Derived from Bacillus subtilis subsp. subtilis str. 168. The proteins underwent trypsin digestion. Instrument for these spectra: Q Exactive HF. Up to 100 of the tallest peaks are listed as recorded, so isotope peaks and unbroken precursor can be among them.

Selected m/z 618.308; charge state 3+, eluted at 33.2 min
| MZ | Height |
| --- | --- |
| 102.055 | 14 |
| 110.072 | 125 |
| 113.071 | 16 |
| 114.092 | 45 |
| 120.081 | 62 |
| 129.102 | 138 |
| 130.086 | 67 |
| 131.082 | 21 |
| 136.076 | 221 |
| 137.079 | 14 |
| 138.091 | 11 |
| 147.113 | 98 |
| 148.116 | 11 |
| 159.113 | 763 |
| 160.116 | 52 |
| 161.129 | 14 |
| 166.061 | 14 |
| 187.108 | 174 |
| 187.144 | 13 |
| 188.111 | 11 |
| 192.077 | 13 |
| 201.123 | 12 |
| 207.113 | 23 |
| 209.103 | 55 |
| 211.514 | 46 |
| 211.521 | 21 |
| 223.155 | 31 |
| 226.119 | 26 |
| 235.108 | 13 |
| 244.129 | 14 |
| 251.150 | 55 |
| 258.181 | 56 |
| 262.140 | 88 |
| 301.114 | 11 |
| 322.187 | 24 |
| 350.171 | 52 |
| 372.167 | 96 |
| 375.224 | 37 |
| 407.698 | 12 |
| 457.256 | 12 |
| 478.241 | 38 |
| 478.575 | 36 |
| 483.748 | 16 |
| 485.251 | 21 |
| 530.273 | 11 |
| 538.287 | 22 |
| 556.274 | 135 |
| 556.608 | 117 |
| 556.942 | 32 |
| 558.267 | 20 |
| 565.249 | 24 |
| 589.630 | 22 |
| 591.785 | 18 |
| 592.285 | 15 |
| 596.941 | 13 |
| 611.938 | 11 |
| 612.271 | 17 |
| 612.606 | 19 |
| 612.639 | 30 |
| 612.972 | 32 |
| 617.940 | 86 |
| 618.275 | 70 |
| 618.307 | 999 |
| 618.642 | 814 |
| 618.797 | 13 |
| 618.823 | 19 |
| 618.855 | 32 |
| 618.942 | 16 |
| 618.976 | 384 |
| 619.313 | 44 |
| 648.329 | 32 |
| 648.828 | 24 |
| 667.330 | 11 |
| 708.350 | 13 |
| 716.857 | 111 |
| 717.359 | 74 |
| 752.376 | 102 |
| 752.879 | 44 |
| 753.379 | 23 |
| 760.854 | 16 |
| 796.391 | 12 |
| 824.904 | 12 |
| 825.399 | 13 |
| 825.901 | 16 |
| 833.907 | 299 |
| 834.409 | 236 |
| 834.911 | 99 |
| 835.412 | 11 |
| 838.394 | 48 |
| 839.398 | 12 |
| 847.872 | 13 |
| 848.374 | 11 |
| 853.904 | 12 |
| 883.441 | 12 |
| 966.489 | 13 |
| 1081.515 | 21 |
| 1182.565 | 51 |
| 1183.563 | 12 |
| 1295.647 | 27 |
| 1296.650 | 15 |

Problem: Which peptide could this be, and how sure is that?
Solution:
1. SVYAHLTDKGNEYLDK (confidence 99%)

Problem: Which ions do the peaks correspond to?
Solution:
102.06	imm E
110.07	imm H
129.10	y(1)-H2O
130.09	y(1)-NH3
136.08	imm Y
137.08	imm Y iso1
147.11	y(1)
148.12	y(1) iso1
159.11	a(2)
160.12	a(2) iso1
187.11	b(2)
188.11	b(2) iso1
207.11	internal YA-CO
209.10	internal AH
223.16	internal HL-CO
235.11	internal YA
244.13	y(2)-H2O
251.15	internal HL
262.14	y(2)
301.11	internal GNE
322.19	internal AHL
350.17	b(3)
372.17	internal YAH
375.22	y(3)
483.75	y(8)++
485.25	internal YAHL
530.27	a(5)
538.29	y(4)
556.27	y(14)+++
556.61	y(14)+++ iso1
556.94	y(14)+++ iso2
558.27	b(5)
591.79	y(10)++
592.29	y(10)++ iso1
618.31	precursor+++
618.64	precursor+++ iso1
648.33	y(11)++
648.83	y(11)++ iso1
667.33	y(5)
708.35	y(12)-NH3++
716.86	y(12)++
717.36	y(12)++ iso1
752.38	y(13)++
752.88	y(13)++ iso1
753.38	y(13)++ iso2
796.39	b(14)++
824.90	y(14)-H2O++
825.40	y(14)-H2O++ iso1
825.90	y(14)-H2O++ iso2
833.91	y(14)++
834.41	y(14)++ iso1
834.91	y(14)++ iso2
835.41	y(14)++ iso3
838.39	y(7)
839.40	y(7) iso1
853.90	b(15)++
883.44	y(15)++
966.49	y(8)
1081.52	y(9)
1182.57	y(10)
1183.56	y(10) iso1
1295.65	y(11)
1296.65	y(11) iso1